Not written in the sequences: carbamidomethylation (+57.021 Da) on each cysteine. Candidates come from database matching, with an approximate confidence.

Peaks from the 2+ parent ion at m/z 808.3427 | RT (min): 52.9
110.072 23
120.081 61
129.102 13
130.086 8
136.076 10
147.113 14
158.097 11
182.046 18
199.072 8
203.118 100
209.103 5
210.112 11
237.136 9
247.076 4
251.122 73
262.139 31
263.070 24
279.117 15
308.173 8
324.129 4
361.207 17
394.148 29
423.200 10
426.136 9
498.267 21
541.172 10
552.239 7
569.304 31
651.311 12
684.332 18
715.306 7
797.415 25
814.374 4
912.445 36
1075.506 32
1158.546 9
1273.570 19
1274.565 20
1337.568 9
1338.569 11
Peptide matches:
* FMDM[+15.9949]YDLDAHVDK 99%
Precursor error: +0.9 ppm
Matched intensity: 72%
Cleavages seen: 10 of 12
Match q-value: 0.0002
Source protein: Aminotransferase (CD630_36640, Q181R8)
Order not fixed by the main ion series: F1-M2, D3-M4
Identified fragments:
| m/z | ion |
|---|---|
| 147.113 | y1 +K |
| 262.139 | y2 +D |
| 361.207 | y3 +V |
| 498.267 | y4 +H |
| 569.304 | y5 +A |
| 684.332 | y6 +D |
| 797.415 | y7 +L |
| 912.445 | y8 +D |
| 1075.506 | y9 +Y |
| 1337.568 | y11 +DM[+15.9949] |
| 279.117 | b2 +FM |
| 129.102 | y1-H2O |
| 130.086 | y1-NH3 |
| 1158.546 | y10-CH4SO |
| 1273.570 | y11-CH4SO |
| 251.122 | a2 |
| 209.103 | AH internal |
| 237.136 | HV internal |
| 247.076 | MD internal |
| 263.070 | DM[+15.9949] internal |
| 308.173 | AHV internal |
| 324.129 | DAH internal |
| 423.200 | DAHV internal |
| 426.136 | DM[+15.9949]Y internal |
| 110.072 | immonium H |
| 120.081 | immonium F |
| 136.076 | immonium Y |
| 1274.565 | y11-CH4SO iso1 |
| 1338.569 | y11 iso1 |

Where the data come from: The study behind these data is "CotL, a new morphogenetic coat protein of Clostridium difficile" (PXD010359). The sample originates from Clostridioides difficile 630. Conditions of this sample: strain: 630; material: spores; extract: total spore proteins, urea 8 M. enzyme=trypsin. The peptide ions were fragmented by HCD; the mass spectrometer was Q Exactive HF.